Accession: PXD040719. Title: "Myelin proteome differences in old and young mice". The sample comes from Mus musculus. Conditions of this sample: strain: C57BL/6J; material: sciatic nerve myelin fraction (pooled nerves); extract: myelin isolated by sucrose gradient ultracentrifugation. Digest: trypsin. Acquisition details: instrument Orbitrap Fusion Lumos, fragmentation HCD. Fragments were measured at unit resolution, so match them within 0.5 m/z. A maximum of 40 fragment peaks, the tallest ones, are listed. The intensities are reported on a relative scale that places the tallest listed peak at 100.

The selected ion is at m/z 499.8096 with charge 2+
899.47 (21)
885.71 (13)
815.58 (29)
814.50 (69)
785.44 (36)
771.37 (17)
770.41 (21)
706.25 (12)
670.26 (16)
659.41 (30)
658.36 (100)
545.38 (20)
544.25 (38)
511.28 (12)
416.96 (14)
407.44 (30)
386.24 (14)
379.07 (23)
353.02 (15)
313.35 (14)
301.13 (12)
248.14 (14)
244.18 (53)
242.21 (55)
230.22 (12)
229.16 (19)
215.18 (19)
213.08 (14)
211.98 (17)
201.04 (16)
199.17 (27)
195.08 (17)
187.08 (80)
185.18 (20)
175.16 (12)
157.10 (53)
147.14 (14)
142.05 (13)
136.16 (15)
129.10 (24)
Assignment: ALGVGLANRK, probability 0.99
Theoretical neutral mass: 997.6033 Da
Precursor mass error: +1.4 ppm
Backbone bonds with an ion: 6 of 9
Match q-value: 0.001
From protein: Myelin P2 protein (Pmp2, P24526)
Species: Mus musculus
Assignments: 129.10 y1-H2O | 147.14 y1 | 157.10 a2 | 185.18 b2 | 242.21 b3 | 301.13 y5^2+ | 313.35 a4 | 511.28 b6 | 658.36 y6 | 659.41 y6 isotope | 814.50 y8 | 815.58 y8 isotope